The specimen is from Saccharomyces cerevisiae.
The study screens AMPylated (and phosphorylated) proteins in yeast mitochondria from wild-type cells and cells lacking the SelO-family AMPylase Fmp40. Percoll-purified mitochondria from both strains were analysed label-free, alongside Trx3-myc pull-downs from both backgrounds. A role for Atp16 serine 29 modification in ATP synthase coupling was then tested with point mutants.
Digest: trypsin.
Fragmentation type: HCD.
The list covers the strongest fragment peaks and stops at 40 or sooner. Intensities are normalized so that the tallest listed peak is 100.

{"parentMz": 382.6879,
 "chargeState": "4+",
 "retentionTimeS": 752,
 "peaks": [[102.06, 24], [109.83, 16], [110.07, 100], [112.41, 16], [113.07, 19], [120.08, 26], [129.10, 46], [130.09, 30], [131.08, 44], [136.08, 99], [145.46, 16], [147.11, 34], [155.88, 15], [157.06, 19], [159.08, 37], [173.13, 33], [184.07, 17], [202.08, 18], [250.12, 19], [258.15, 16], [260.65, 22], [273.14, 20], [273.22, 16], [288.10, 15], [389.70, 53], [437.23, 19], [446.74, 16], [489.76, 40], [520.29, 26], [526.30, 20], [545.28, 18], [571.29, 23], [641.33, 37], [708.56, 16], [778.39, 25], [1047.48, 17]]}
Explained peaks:
| m/z | ion |
|---|---|
| 147.11 | y1 +K |
| 526.30 | y4 +IHE |
| 641.33 | y5 +D |
| 778.39 | y6 +H |
| 389.70 | y6(2+) |
| 489.76 | y8(2+) +SL |
| 571.29 | y9(2+) +Y |
| 159.08 | b2 +AS |
| 129.10 | y1-H2O |
| 130.09 | y1-NH3 |
| 258.15 | y2-H2O |
| 437.23 | y7-H2O(2+) |
| 131.08 | a2 |
| 184.07 | SN-H2O internal |
| 202.08 | SN internal |
| 102.06 | E immonium |
| 110.07 | H immonium |
| 136.08 | Y immonium |
Match: ASNNYSLHDIHEK, high, 99%
Modified residues: none
Elemental formula: C65H98N20O23
Precursor error: +7.3 ppm
Matched intensity: 66%
Backbone bonds with an ion: 7 of 12
Protein: Intermediate cleaving peptidase 55 (ICP55, P40051)
Residues: 373-385
Organism: Saccharomyces cerevisiae